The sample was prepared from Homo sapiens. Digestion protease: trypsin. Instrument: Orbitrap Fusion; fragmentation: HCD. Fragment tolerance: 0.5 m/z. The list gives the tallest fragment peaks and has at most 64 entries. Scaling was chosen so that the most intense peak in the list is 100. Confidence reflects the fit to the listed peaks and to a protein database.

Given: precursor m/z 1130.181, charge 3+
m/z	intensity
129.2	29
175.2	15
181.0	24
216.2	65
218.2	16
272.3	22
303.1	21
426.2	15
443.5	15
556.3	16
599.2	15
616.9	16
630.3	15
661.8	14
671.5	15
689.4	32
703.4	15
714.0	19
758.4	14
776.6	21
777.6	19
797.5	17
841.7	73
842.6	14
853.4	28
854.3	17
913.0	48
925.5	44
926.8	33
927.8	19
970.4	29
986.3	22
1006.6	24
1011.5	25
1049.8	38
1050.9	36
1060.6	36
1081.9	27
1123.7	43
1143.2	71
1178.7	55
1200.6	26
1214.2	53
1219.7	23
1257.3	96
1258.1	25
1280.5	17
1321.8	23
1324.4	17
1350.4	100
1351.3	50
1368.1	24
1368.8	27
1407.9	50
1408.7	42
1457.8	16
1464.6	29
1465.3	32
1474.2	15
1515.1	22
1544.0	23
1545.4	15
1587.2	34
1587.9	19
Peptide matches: {"SQSGTLDGESAAWSASGEDSRGQ[+0.9840]PEGPLPSSSPR": 0.75}
Peak annotations: 175.2 = y1, 272.3 = y2, 630.3 = y6, 1123.7 = y11, 1006.6 = y20²⁺, 1049.8 = y21²⁺, 1143.2 = y22²⁺, 1178.7 = y23²⁺, 1214.2 = y24²⁺, 1407.9 = y28²⁺, 1464.6 = y29²⁺, 1515.1 = y30²⁺, 1544.0 = y31²⁺, 1587.2 = y32²⁺, 216.2 = b2, 303.1 = b3, 689.4 = b7, 556.3 = b6-H2O, 671.5 = y20³⁺ or b7-H2O